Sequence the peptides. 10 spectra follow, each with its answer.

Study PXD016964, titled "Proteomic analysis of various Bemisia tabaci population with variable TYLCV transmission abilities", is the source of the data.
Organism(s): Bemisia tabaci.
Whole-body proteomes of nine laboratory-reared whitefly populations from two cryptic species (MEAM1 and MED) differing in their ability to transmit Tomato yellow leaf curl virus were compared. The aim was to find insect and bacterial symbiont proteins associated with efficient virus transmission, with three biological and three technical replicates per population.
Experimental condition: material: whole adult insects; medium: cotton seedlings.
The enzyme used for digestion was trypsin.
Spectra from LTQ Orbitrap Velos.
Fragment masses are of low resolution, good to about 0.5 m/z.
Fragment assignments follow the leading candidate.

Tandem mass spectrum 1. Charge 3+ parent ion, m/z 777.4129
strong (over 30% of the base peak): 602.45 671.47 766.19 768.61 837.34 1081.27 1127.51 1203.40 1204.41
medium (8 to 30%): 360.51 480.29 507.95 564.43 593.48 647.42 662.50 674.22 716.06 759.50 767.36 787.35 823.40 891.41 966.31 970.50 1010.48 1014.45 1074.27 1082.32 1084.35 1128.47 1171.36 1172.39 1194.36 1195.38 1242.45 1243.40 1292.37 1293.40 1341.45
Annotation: 891.41 = y8, 1203.40 = y11 +PSQ, 602.45 = y11^2, 716.06 = y13^2 +NI, 970.50 = y18^2, 674.22 = b6, 787.35 = b7 +I, 1014.45 = b9 +IN, 507.95 = b9^2, 1127.51 = b10 +I, 564.43 = b10^2, 647.42 = b12-H2O^2, 1128.47 = b10 M+1, 1204.41 = y11 M+1
First choice: DKFPSVIINIPSQTENSDVVK
Estimated confidence: 0.90

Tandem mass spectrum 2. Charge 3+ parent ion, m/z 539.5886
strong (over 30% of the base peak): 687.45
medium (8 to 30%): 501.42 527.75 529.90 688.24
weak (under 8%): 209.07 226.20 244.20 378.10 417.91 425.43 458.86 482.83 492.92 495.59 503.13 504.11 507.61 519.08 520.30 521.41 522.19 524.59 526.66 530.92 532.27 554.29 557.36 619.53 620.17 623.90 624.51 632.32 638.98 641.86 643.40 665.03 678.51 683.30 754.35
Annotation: 425.43 = y3 +HIR, 554.29 = y4 +E, 683.30 = y5 +E, 754.35 = y6 +A, 492.92 = y8^2 +TE, 638.98 = y10^2 +YE, 687.45 = y11^2 +P, 501.42 = y12^3 +K, 504.11 = b4
First choice: DKPYETEAEEHIR
Estimated confidence: 0.99

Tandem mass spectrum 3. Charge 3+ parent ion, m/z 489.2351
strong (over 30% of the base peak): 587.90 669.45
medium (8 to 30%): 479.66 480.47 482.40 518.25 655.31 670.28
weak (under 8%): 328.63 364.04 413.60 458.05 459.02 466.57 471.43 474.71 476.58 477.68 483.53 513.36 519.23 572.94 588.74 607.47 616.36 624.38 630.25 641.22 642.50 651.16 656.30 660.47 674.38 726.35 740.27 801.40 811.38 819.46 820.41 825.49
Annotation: 518.25 = y5, 655.31 = y6 +H, 726.35 = y7 +A, 825.49 = y8 +V, 477.68 = y9^2 +E, 513.36 = y10^2 +A, 587.90 = y11^2 +C(+45.99), 669.45 = y12^2 +Y, 641.22 = b5, 740.27 = b6 +V, 811.38 = b7 +A, 474.71 = b8^2 +H, 519.23 = y5 M+1, 656.30 = y6 M+1
First choice: KYC(+45.99)AEVAHNVSAK
Estimated confidence: 0.99

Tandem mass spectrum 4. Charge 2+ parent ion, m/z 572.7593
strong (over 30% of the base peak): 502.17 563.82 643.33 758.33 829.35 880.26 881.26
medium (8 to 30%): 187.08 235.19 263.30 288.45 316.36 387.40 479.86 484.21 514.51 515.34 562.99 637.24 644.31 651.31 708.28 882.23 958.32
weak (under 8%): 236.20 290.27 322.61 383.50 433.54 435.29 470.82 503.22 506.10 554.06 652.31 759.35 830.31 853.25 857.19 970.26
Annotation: 643.33 = y5, 758.33 = y6 +D, 829.35 = y7 +A, 958.32 = y8 +E, 479.86 = y8^2, 187.08 = b2 +GE, 502.17 = b5 +EAD, 857.19 = b8 +PEE, 970.26 = b9 +I, 470.82 = y8-H2O^2, 484.21 = b5-H2O, 563.82 = precursor-H2O^2, 503.22 = b5 M+1, 644.31 = y5 M+1, 759.35 = y6 M+1, 830.31 = y7 M+1
First choice: GEEADPEEIR
Estimated confidence: 0.99

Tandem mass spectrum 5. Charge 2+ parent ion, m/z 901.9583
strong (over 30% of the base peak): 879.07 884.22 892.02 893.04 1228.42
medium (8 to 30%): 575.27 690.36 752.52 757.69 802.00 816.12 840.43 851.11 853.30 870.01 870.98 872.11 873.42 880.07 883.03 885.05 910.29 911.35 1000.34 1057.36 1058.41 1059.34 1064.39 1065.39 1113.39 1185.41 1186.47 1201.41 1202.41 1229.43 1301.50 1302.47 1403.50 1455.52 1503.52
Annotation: 575.27 = y5, 1064.39 = y9, 1201.41 = y10 +H, 1302.47 = y11 +T, 1403.50 = y12 +T, 853.30 = b8, 1000.34 = b9 +F, 1113.39 = b10 +I, 1228.42 = b11 +D, 1455.52 = b13 +NL, 1065.39 = y9 M+1, 1202.41 = y10 M+1, 1229.43 = b11 M+1
First choice: TAVQTTHNFIDNLSNK
Estimated confidence: 0.99

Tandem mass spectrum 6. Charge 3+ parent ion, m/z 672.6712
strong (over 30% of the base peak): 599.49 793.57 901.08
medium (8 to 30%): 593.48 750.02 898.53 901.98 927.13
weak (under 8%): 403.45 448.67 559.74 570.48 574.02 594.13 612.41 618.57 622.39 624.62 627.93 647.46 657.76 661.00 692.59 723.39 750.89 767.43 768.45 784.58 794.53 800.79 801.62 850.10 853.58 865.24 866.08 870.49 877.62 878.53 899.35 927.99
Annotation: 622.39 = y5, 723.39 = y6 +T, 870.49 = y7 +F, 570.48 = y9^2 +RI, 627.93 = y10^2 +D, 692.59 = y11^2 +E, 750.02 = y12^2 +D, 793.57 = y13^2 +S, 850.10 = y14^2 +L, 898.53 = y15^2 +P, 599.49 = y15^3, 927.13 = y16^2 +G, 647.46 = b11^2, 593.48 = y15-H2O^3
First choice: YGPLSDEDRIFTNLYGR
Estimated confidence: 0.90

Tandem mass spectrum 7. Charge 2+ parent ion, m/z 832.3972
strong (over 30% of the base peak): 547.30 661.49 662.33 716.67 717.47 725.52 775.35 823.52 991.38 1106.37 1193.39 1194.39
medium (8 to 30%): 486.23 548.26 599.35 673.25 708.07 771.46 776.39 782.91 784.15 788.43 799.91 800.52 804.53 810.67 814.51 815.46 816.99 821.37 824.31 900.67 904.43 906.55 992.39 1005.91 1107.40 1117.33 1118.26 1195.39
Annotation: 547.30 = y5, 775.35 = y7 +LD, 904.43 = y8 +E, 991.38 = y9 +S, 1106.37 = y10 +D, 1193.39 = y11 +S, 661.49 = y12^2 +K, 725.52 = y13^2 +Q, 782.91 = y14^2 +D, 673.25 = b6, 1117.33 = b10, 823.52 = precursor-H2O^2, 548.26 = y5 M+1, 776.39 = y7 M+1, 992.39 = y9 M+1, 1107.40 = y10 M+1, 1118.26 = b10 M+1, 1194.39 = y11 M+1
First choice: (+42.01)-GDQKSDSELDTASIR
Estimated confidence: 0.90

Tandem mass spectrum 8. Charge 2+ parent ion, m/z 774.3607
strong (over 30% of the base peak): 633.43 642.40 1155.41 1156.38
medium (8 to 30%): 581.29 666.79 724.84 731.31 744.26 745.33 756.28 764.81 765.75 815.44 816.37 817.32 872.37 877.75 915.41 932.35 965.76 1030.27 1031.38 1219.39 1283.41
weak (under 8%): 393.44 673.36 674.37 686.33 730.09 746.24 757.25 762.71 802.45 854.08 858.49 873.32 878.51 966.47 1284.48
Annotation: 581.29 = y5, 744.26 = y6 +Y, 872.37 = y7 +Q, 1155.41 = y9 +PW, 642.40 = y10^2 +Q, 633.43 = y10-H2O^2, 1283.41 = y10 or b10-NH3, 873.32 = y7 M+1, 1156.38 = y9 M+1
First choice: TYQPWQYFADTK
Estimated confidence: 0.90

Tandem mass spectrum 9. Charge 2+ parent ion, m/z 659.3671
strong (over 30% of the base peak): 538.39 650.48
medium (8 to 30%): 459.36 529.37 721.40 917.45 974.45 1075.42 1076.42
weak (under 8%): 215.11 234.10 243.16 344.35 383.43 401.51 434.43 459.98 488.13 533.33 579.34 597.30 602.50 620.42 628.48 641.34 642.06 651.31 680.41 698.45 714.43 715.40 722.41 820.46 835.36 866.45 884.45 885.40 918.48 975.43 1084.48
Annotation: 234.10 = y2 +SK, 434.43 = y4 +SL, 533.33 = y5 +V, 620.42 = y6 +S, 721.40 = y7 +T, 917.45 = y9 +PV, 459.36 = y9^2, 974.45 = y10 +G, 1075.42 = y11 +T, 538.39 = y11^2, 243.16 = b2 +LE, 344.35 = b3 +T, 597.30 = b6 +GPV, 698.45 = b7 +T, 884.45 = b9 +SV, 529.37 = y11-H2O^2, 579.34 = b6-H2O, 866.45 = b9-H2O, 215.11 = a2, 650.48 = precursor-H2O^2, 722.41 = y7 M+1, 918.48 = y9 M+1, 975.43 = y10 M+1, 1076.42 = y11 M+1
First choice: LETGPVTSVSLSK
Estimated confidence: 0.99

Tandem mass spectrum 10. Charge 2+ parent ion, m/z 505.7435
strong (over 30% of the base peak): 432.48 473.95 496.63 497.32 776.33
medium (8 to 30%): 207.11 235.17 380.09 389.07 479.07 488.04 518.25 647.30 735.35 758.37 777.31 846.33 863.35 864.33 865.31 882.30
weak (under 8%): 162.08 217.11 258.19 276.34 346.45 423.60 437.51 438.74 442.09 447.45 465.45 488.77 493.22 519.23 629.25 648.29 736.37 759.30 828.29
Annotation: 518.25 = y4, 647.30 = y5 +E, 776.33 = y6 +E, 863.35 = y7 +S, 235.17 = b2 +FS, 493.22 = b4 +EE, 735.35 = b6 +NK, 864.33 = b7 +E, 258.19 = y2-H2O, 629.25 = y5-H2O, 758.37 = y6-H2O, 217.11 = b2-H2O, 207.11 = a2, 432.48 = y7^2 or b7^2, 846.33 = b7-H2O or y7-NH3, 496.63 = precursor-H2O^2, 519.23 = y4 M+1, 648.29 = y5 M+1, 736.37 = b6 M+1, 777.31 = y6 M+1, 865.31 = b7 M+1
First choice: FSEENKEK
Estimated confidence: 0.99